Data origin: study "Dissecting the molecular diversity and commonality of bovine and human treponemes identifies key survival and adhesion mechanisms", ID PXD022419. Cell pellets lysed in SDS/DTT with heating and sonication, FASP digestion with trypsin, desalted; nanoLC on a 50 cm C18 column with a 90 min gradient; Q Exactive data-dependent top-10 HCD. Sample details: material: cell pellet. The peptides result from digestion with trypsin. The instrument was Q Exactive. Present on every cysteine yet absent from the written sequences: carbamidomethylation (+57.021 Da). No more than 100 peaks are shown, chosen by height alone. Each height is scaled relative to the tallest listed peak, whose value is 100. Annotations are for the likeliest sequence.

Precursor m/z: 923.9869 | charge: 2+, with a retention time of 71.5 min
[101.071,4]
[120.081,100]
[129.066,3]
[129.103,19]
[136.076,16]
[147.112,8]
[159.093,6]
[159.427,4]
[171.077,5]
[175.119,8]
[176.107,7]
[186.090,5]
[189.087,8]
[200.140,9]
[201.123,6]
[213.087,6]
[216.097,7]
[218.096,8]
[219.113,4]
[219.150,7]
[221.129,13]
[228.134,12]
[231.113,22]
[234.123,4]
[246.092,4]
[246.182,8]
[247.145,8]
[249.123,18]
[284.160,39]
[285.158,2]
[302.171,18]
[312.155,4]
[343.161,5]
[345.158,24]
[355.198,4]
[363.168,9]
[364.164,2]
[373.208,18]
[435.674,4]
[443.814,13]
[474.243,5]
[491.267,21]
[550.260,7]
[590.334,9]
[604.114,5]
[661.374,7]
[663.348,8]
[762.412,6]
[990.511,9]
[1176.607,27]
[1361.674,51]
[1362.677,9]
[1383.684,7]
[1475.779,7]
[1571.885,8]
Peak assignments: immonium Q (101.071), immonium W (159.093), b2-H2O (171.077), y1 (175.119), b2 (189.087), b3-H2O (284.160), b3 (302.171), b4-H2O (355.198), b4 (373.208), y5 (550.260), y6 (663.348), y7 (762.412), y9 (990.511), y10 (1176.607), y12 (1361.674), y12 isotope (1362.677)
Possible peptides:
1. TSLAIGQWEVVLNSSSR (99%)
Mods: none
Formula: C80H131N23O27
Precursor mass error: +0.4 ppm
Share of listed intensity explained: 35%
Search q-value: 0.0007
From protein: Flagellar filament outer layer protein (HMPREF9195_02104, A0AA87TE87)
Residues: 72-88
Order not shown by the fragments: T1-S2, G6-Q7, E9-V10, N13-S16